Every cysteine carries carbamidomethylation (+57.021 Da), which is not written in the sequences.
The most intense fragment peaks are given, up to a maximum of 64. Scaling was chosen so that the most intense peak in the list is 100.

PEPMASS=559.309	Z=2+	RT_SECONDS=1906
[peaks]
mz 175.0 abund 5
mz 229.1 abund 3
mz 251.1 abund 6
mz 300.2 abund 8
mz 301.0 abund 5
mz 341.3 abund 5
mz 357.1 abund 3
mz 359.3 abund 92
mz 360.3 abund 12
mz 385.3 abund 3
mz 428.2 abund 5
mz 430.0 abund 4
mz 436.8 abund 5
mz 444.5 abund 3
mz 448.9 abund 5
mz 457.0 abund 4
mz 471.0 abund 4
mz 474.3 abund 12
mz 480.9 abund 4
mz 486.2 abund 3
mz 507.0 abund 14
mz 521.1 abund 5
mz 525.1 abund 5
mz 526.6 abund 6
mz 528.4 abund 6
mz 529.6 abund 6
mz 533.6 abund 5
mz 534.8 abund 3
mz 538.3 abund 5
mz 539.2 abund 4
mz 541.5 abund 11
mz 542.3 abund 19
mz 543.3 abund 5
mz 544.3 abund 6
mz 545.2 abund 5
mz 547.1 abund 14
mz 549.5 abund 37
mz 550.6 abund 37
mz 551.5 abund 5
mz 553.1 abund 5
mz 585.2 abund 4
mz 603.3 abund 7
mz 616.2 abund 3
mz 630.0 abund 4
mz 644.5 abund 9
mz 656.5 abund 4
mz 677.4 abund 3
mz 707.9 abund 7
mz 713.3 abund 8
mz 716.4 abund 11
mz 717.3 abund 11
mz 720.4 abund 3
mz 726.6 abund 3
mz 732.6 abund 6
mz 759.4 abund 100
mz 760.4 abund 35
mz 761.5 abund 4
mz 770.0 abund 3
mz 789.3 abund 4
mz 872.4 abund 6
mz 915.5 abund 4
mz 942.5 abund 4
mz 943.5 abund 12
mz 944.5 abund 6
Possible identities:
* SASRLEDLAR (99%)
Modified residues: none; Molecular formula: C45H80N16O17; Matched intensity: 54%; Cleavages seen: 5 of 9; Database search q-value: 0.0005; Observed mass: 1116.603 Da; Order not shown by the fragments: S1-R4, L8-A9
Ions assigned: 759.4 b7; 359.3 y3; 550.6 precursor-18^2; 760.4 b7 iso1; 507.0 y9-18^2; 360.3 y3 iso1; 943.5 b9; 474.3 y4; 716.4 y6; 644.5 b6; 603.3 y5; 944.5 b9 iso1; 341.3 y3-18; 942.5 y8-17; 915.5 a9

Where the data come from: Conditions of this sample: organism: Azotobacter chroococcum; strain: NCIMB 8003; material: cells. The proteins were cleaved with trypsin. Mass spectrometer: Orbitrap Fusion. Fragmentation method: CID. Low-resolution MS/MS; allow 0.5 m/z on fragment masses.